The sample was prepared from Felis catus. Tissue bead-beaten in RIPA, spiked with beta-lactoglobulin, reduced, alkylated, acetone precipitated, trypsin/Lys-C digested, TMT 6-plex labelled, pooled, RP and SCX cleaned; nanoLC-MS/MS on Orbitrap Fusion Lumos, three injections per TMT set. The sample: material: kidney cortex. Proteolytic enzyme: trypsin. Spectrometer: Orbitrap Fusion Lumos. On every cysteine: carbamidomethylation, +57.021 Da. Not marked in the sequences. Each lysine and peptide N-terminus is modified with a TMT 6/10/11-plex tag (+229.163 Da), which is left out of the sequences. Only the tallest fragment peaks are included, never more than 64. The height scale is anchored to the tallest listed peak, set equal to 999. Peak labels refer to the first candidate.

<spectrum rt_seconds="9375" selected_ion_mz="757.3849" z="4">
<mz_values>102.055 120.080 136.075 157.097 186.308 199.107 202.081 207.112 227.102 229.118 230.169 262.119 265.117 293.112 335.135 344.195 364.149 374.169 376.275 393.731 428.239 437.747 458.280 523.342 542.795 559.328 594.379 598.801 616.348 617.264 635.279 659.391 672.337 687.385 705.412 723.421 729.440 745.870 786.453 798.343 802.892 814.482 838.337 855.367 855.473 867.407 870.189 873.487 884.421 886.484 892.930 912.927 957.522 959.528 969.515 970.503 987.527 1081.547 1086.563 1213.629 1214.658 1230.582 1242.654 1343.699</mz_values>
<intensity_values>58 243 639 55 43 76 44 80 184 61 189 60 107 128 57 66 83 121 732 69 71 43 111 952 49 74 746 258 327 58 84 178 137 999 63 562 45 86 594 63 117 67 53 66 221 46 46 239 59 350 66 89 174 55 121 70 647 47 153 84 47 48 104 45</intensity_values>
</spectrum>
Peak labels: {"376.275": "y1 +K", "523.342": "y2 +F", "594.379": "y3 +A", "723.421": "y4 +E", "886.484": "y5 +Y", "957.522": "y6 +A", "1086.563": "y7 +E", "1242.654": "y9 +GV", "458.280": "b2 +DI", "559.328": "b3 +T", "616.348": "b4 +G", "687.385": "b5 +A", "786.453": "b6 +V", "873.487": "b7 +S", "987.527": "b8 +N", "1213.629": "b10 +PE", "705.412": "y4-H2O", "855.473": "b7-H2O", "969.515": "b8-H2O", "970.503": "b8-NH3", "659.391": "a5", "959.528": "a8", "157.097": "internal-GV", "199.107": "internal-PE-CO", "202.081": "internal-SN", "227.102": "internal-PE", "229.118": "internal-VE", "262.119": "internal-FN", "265.117": "internal-YE-CO", "293.112": "internal-YE", "335.135": "internal-NYG", "364.149": "internal-EAY", "374.169": "internal-PEF", "635.279": "internal-PEFFN", "798.343": "internal-PEFFNY", "102.055": "Imm-E", "120.080": "Imm-F", "136.075": "Imm-Y", "230.169": "intact tag"}
Possible identities:
- DITGAVSNPEFFNYGVEAYEAFK (confidence 0.99)
Modified residues: only the fixed ones; Monoisotopic mass: 3025.5115 Da; Error: -0.3 ppm; Share of listed intensity explained: 84%; Cleavages seen: 16 of 22; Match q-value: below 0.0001; Protein: N-ribosyldihydronicotinamide:quinone dehydrogenase 2 (NQO2, A0ABI7XSZ0); Protein positions: 55-77; Stretches of unproven order: D1-I2, P9-E10, F11-Y14, G15-V16